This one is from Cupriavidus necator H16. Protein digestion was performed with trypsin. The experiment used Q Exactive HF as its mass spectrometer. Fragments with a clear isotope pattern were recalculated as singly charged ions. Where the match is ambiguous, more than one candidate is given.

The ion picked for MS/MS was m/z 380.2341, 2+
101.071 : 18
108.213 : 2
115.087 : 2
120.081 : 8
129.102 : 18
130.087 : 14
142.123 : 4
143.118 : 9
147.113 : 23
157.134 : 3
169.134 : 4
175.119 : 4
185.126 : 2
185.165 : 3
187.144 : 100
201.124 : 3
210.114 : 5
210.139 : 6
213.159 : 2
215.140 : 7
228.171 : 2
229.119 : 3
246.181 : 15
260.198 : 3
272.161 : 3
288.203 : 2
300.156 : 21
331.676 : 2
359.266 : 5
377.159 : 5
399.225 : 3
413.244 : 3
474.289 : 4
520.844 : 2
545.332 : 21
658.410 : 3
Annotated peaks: y1-H2O (129.10), y1-NH3 (130.09), y1 (147.11), LA-CO internal (157.13), LA internal (185.13), IV-CO internal (185.17), a2 (187.14), DI-CO internal (201.12), IV internal (213.16), b2 (215.14), y2-H2O (228.17), DI internal (229.12), y2 (246.18), LAD internal (300.16), y3 (359.27), ADIV internal (399.23), y4 (474.29), y5 (545.33), y6 (658.41)
Likeliest peptide: TLADIVK 0.99
Formula: C34H62N8O11
Mass error: -0.2 ppm
Explained intensity: 76%
Bond coverage: 6 of 6
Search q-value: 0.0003
Source protein: Malic enzyme (NADP) (maeB, Q0KCX7)
Organism: Cupriavidus necator
Precursor neutral mass: 758.454 Da